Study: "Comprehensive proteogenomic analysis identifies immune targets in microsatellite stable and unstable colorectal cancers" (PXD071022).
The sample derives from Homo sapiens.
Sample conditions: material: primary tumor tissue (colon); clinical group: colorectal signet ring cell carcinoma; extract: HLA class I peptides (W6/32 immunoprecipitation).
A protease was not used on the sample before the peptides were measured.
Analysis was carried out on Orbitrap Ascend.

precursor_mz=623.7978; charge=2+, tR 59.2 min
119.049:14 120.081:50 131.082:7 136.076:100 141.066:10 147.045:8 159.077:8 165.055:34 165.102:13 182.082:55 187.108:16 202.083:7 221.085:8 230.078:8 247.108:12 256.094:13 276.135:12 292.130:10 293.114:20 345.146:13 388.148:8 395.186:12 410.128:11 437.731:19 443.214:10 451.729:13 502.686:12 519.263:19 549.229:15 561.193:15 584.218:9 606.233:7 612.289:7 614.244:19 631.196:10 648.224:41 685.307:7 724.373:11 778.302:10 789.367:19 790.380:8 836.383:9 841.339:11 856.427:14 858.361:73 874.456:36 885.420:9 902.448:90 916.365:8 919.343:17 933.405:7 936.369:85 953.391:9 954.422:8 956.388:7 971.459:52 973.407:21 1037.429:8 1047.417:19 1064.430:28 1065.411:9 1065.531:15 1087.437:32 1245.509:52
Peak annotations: y1 = 182.082, y2 = 345.146, y6 = 856.427, y7 = 971.459, b2 = 276.135, b6 = 789.367, b6++ = 395.186, b7 = 902.448, b7++ = 451.729, b7-NH3 = 885.420, b7-NH3++ = 443.214, a7 = 874.456, immonium F = 120.081, immonium Y = 136.076
Ranking:
1. FQDNRQLYY | confident
Molecular formula: C57H79N15O17
Error: +2.6 ppm
Explained intensity: 37%
Protein's organism: Homo sapiens